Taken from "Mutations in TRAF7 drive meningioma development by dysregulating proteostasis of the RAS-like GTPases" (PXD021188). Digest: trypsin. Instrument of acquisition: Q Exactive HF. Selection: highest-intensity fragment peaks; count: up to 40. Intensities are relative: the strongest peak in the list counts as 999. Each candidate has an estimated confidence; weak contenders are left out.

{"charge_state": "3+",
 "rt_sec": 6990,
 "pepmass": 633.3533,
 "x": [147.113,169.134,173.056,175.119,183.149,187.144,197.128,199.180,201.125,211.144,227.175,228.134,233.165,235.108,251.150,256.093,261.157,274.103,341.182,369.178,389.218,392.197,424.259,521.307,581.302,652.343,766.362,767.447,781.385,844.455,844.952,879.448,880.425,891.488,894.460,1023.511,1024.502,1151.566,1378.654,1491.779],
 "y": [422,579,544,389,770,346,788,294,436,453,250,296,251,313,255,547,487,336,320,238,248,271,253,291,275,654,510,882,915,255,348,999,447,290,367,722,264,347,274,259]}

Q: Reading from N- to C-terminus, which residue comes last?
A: Lysine [K].

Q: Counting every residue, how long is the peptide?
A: A total of 16 residues.

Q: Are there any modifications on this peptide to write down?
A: Modifications to report: none.

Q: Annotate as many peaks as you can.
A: 147.11: y1, 183.15: a2, 211.14: b2, 424.26: int. PVLN, 521.31: int. PPVLN, 581.30: y4, 652.34: y5, 781.39: y6, 844.46: y14^2+, 844.95: y14^2+ 13C, 894.46: y7, 1023.51: y8, 1151.57: y9, 1491.78: y12

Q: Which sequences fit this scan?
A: LPPVLNLQELEAYRDK
Chance of being right: 0.99

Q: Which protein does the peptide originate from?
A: Syndetin (VPS50, Q96JG6), residues 77 to 92.